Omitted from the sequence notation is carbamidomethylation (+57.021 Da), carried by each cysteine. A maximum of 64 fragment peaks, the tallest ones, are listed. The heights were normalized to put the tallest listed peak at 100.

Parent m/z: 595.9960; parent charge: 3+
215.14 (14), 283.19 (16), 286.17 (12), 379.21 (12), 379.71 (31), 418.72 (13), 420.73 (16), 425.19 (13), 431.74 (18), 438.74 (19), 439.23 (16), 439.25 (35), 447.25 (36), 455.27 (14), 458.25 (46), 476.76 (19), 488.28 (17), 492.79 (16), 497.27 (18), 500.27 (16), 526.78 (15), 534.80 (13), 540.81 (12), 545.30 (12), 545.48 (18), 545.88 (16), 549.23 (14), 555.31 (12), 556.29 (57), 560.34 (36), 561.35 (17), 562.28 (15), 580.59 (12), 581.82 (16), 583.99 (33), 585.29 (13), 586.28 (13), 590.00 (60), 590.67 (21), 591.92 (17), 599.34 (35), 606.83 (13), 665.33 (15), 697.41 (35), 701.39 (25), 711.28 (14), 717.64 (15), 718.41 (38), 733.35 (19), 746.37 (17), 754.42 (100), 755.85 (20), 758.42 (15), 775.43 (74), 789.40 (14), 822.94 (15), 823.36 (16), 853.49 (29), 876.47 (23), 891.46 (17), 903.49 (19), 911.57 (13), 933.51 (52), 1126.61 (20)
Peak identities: 447.25 y5 | 560.34 y6 | 718.41 y8 | 775.43 y9 | 876.47 y10 | 438.74 y10 2+ | 933.51 y11 | 545.30 y13 2+ | 215.14 b2 | 697.41 b6 | 754.42 b7 | 853.49 b8 | 534.80 b11 2+ | 286.17 y3-NH3 | 701.39 y8-NH3 | 379.21 y9-H2O 2+ | 458.25 y11-H2O 2+ | 497.27 b10-H2O 2+ | 590.00 precursor-H2O 3+
Likeliest peptide: ITHFVVGVGTGGTISGVGK
Assignment confidence: 99%
Alternative assignments: -
PTMs: none | Mass error: -6.9 ppm | Matched intensity: 44% | Bond coverage: 9 of 18 | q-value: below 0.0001 | Observed mass: 1784.966 Da

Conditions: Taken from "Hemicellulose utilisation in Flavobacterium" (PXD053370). The sample under study is from Flavobacterium sp. F52. Sample details: strain: DSM2064 (UW101); material: whole cells; medium: minimal A medium with xyloglucan. Enzyme used for proteolysis: trypsin. These spectra were measured on Orbitrap Fusion.